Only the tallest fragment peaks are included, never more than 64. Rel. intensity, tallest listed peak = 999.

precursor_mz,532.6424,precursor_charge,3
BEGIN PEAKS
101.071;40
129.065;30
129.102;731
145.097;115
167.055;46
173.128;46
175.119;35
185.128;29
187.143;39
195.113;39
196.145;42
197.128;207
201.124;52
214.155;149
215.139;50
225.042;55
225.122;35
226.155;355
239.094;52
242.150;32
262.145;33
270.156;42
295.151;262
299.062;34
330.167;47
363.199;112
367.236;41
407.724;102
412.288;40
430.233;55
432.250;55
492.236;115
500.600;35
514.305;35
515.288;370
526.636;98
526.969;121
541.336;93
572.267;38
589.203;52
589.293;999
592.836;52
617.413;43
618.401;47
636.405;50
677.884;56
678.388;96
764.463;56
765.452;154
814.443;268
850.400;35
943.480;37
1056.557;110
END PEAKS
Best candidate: QLGLKLEPKPESTR
Posterior probability: 99%
Modified residues: none | Molecular formula: C70H122N20O22 | Bond coverage: 9 of 13 | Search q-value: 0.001 | From protein: Uncharacterized protein (AFUB_097500, B0YE15) | Location: 180-193 | Stretches of unproven order: Q1-L2, G3-L4, P8-K9, S12-T13
Interpreted peaks: 589.293 y5, 226.155 int. PK, 814.443 y7, 295.151 y5^2, 765.452 b7-NH3, 214.155 a2, 526.969 precursor-NH3^3, 492.236 y4, 363.199 y3, 1056.557 y9, 407.724 y7^2, 526.636 precursor-H2O^3, 764.463 b7-H2O, 677.884 y12^2, 592.836 y10^2, 636.405 b6-NH3, 101.071 a1, 412.288 int. LGLK, 572.267 y5-NH3, 943.480 y8, 225.122 b2-NH3, 175.119 y1, 242.150 b2

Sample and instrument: Enzyme used for proteolysis: trypsin. Instrument = Q Exactive.